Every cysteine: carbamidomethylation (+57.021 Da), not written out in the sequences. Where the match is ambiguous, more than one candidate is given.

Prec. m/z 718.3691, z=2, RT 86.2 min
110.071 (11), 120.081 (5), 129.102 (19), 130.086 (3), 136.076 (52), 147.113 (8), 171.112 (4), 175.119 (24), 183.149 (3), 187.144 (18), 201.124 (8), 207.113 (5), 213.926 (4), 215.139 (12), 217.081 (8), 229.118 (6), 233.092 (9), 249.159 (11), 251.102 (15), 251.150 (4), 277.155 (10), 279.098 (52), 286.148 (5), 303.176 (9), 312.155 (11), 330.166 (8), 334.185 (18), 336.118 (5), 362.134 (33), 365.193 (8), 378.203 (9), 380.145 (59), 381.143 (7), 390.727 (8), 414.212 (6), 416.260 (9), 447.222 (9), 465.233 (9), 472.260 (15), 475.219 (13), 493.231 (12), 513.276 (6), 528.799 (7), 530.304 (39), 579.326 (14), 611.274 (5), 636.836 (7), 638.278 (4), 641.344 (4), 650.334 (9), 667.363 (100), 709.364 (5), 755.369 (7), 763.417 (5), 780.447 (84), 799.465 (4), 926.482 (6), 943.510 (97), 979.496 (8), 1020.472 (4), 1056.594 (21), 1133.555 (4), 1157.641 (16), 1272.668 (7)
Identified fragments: 175.119 = y1, 303.176 = y2, 416.260 = y3, 530.304 = y4, 667.363 = y5, 334.185 = y5(2+), 780.447 = y6, 390.727 = y6(2+), 943.510 = y7, 472.260 = y7(2+), 1056.594 = y8, 528.799 = y8(2+), 1157.641 = y9, 579.326 = y9(2+), 1272.668 = y10, 636.836 = y10(2+), 279.098 = b2, 380.145 = b3, 493.231 = b4, 1020.472 = b8, 1133.555 = b9, 286.148 = y2-NH3, 513.276 = y4-NH3, 650.334 = y5-NH3, 763.417 = y6-NH3, 926.482 = y7-NH3, 362.134 = b3-H2O, 475.219 = b4-H2O, 638.278 = b5-H2O, 251.102 = a2, 465.233 = a4, 709.364 = precursor-H2O(2+), 187.144 = int TL-CO, 215.139 = int TL, 217.081 = int DT, 249.159 = int LY-CO, 251.150 = int LH, 277.155 = int LY, 312.155 = int DTL-H2O, 330.166 = int DTL, 365.193 = int LHN, 378.203 = int TLY, 414.212 = int YLH, 110.071 = Imm-H, 136.076 = Imm-Y
Proposed sequence: YDTLYLHNIQR
ID confidence: 99%
Modified residues: none
Precursor error: -1.3 ppm
Share of listed intensity explained: 88%
Cleavages seen: 10 of 10
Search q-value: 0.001
Protein: Uncharacterized protein (DPMN_088269, A0A9D4KUR2)
Protein positions: 71-81

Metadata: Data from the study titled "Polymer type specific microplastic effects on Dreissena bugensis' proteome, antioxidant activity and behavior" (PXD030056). Organism of origin: Dreissena rostriformis bugensis. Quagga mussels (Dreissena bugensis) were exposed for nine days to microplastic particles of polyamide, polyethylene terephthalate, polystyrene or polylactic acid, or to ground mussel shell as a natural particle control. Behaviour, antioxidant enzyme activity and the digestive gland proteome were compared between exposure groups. Recorded for this sample: material: digestive gland. Enzyme used for proteolysis: trypsin. The instrument in this experiment was Q Exactive HF-X.